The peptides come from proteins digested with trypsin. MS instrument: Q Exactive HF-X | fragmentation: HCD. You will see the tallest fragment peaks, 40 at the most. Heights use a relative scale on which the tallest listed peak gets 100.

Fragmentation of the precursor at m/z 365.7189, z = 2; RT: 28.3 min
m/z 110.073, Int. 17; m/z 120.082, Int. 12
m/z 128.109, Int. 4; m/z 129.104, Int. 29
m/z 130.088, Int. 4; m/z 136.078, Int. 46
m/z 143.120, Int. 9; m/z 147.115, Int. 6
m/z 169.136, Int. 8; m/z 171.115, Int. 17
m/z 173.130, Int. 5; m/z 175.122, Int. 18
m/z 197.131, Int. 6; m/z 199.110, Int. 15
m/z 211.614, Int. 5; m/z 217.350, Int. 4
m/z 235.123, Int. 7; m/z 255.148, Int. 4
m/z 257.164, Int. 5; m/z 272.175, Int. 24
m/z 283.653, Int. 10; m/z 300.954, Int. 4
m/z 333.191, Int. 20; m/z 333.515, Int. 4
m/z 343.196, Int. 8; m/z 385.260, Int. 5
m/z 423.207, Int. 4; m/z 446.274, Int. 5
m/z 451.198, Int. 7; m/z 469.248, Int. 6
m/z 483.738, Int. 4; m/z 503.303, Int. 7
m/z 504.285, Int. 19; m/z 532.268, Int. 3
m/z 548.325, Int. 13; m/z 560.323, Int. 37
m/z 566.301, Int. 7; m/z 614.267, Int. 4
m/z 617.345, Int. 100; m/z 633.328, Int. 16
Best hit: LGGGIGTR
Reliability: near certain
Close rivals: -
Formula: C30H55N11O10
Error: +13.5 ppm
Intensity explained: 40%
Bond coverage: 6 of 7
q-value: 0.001
Neutral mass: 729.423 Da
Identified fragments: 617.345 is y7 | 560.323 is y6 | 333.191 is y3 | 175.122 is y1 | 171.115 is b2 | 143.120 is a2 | 503.303 is y5 | 446.274 is y4